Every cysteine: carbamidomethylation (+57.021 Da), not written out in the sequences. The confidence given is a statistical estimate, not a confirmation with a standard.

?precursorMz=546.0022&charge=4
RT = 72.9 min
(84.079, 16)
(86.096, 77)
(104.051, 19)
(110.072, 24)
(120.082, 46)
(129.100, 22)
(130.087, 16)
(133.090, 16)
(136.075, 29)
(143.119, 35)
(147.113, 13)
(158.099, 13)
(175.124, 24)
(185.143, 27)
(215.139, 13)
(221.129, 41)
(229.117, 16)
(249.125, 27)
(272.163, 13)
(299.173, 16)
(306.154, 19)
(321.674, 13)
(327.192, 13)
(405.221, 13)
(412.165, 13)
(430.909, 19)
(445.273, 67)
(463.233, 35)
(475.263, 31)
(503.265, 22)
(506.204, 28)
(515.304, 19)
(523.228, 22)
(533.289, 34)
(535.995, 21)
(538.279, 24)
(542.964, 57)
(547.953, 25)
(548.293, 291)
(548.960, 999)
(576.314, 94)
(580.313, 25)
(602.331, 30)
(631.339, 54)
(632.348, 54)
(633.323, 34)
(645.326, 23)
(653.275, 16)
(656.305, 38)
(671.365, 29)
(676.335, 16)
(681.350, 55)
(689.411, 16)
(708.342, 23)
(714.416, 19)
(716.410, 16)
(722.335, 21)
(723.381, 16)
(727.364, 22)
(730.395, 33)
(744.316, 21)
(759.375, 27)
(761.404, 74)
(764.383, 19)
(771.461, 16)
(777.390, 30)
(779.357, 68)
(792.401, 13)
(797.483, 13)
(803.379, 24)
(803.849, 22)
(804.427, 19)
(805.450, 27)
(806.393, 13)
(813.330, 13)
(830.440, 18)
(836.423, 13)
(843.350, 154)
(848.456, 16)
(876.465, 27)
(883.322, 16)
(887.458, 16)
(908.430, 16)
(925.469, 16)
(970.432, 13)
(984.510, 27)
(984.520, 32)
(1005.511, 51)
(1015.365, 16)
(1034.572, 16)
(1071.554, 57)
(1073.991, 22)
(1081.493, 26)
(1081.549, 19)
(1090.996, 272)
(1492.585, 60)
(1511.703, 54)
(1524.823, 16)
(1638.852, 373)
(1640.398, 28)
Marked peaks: {"147.113": "y1", "445.273": "y4", "576.314": "y5", "689.411": "y6", "804.427": "y7", "1511.703": "y13", "523.228": "b5", "1015.365": "b9", "1492.585": "b13", "130.087": "y1-NH3", "506.204": "b5-NH3", "653.275": "b6-NH3", "883.322": "b8-NH3", "1090.996": "p 2+", "86.096": "imm. L/I", "104.051": "imm. M", "110.072": "imm. H", "120.082": "imm. F", "136.075": "imm. Y"}
Peptide matches: {"QAHDAFDDDKAYDLMGQLK": "90%"}
Modifications: none | Molecular formula: C94H141N25O33S | Theoretical neutral mass: 2179.9844 Da | Precursor error: -2.2 ppm | Share of listed intensity explained: 19% | Backbone bonds with an ion: 8 of 18 | Order taken from the database: Q1-A5, K10-Y12, G16-L18

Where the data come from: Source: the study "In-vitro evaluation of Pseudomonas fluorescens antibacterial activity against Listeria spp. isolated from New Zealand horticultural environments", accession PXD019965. The sample was obtained from Pseudomonas fluorescens. Cultures grown 24 h in BHI broth, pelleted; whole-cell lysates urea-denatured, cysteines alkylated with iodoacetamide, trypsin digested; nanoLC-MS/MS on TripleTOF 6600 with information-dependent acquisition, ProteinPilot search against UniProt P. fluorescens. Sample details: material: cells; medium: BHI broth; time: 24 h growth; extract: whole-cell lysate, tryptic digest. Digestion was done with trypsin. The mass spectrometer was TripleTOF 6600.